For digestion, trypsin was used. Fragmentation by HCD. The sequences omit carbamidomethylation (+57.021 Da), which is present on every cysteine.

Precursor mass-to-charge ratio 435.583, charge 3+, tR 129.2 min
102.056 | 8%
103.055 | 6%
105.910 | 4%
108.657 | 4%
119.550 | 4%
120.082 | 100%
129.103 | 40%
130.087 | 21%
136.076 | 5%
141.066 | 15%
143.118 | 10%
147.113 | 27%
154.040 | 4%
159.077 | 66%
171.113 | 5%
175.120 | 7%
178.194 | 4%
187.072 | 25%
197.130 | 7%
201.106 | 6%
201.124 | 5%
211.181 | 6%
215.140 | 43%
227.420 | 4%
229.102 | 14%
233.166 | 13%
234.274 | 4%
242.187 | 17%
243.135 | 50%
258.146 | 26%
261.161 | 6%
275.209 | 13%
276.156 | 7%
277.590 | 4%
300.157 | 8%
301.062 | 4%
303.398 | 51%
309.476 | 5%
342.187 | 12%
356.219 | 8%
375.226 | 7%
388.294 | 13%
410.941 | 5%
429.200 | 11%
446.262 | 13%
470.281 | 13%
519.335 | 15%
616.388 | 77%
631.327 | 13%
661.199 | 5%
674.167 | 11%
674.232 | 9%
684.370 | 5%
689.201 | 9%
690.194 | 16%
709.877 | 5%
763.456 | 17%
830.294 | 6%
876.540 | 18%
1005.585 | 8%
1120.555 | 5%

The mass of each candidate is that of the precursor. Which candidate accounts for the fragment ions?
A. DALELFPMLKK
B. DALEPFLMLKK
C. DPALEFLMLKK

DALELFPMLKK (A). For the b and y ions, the match counts are 11 for A, 9 for B and 4 for C.

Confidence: very strong
Fragment matches: 102.056 = imm E, 120.082 = imm F, 129.103 = y1-18, 130.087 = y1-17, 147.113 = y1, 159.077 = a2, 187.072 = b2, 201.106 = int(PM-28), 215.140 = int(LE-28), 229.102 = int(PM), 233.166 = int(LF-28), 242.187 = int(LK), 243.135 = int(LE), 261.161 = int(LF), 275.209 = y2, 300.157 = b3, 342.187 = int(PML), 356.219 = int(LEL), 388.294 = y3, 429.200 = b4, 470.281 = int(PMLK), 519.335 = y4, 616.388 = y5, 763.456 = y6, 876.540 = y7, 1005.585 = y8